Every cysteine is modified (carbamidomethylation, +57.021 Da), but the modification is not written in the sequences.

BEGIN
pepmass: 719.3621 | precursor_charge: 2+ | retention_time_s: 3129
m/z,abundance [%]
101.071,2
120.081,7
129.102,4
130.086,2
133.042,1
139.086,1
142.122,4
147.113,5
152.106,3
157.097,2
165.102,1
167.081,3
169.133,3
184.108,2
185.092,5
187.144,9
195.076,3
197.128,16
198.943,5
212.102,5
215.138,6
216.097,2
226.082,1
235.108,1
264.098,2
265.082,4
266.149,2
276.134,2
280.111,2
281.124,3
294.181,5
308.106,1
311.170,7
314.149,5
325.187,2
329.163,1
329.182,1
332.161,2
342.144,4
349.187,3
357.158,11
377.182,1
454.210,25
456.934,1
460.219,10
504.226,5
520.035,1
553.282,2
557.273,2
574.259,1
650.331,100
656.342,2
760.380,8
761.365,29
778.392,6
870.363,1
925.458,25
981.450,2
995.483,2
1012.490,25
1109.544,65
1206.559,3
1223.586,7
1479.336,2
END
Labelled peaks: imm Q at 101.071, imm F at 120.081, y1-H2O at 129.102, y1-NH3 at 130.086, imm C(cam) at 133.042, y1 at 147.113, int PS-CO at 157.097, int PS-H2O at 167.081, int NP-CO at 184.108, int PS at 185.092, a2 at 187.144, b2-H2O at 197.128, int NP at 212.102, b2 at 215.138, int TN at 216.097, int SF at 235.108, int FQ at 276.134, int CF-CO at 280.111, y2 at 294.181, int CF at 308.106, b3-H2O at 311.170, int PSF-H2O at 314.149, int QPV at 325.187, b3 at 329.182, int PSF at 332.161, int PVC at 357.158, y3 at 454.210, int PSFQ at 460.219, int PVCF at 504.226, y4 at 553.282, int PSFQP at 557.273, y5 at 650.331, int PSFQPV at 656.342, y6-NH3 at 761.365, y6 at 778.392, y7 at 925.458, y8 at 1012.490, y9 at 1109.544, y10-NH3 at 1206.559, y10 at 1223.586
Best candidate: LTNPSFQPVCFK
Chance of being right: 99%
PTMs: only the fixed ones
Chemical formula: C66H100N16O18S
Calculated monoisotopic mass: 1436.7122 Da
Error: -1.8 ppm
Backbone bonds with an ion: 10 of 11
From protein: Putative vesicle-associated membrane protein (Vamp) (G4VKP4)
Observed mass: 1436.710 Da

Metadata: Biological source: Schistosoma mansoni. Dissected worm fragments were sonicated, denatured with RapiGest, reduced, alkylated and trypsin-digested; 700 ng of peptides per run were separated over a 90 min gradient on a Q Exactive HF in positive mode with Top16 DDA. Sample details: material: esophageal fragment of adult worm; time: adult, 45 days after mouse infection. Protein cleavage by trypsin. The mass spectrometer used for acquisition was Q Exactive HF.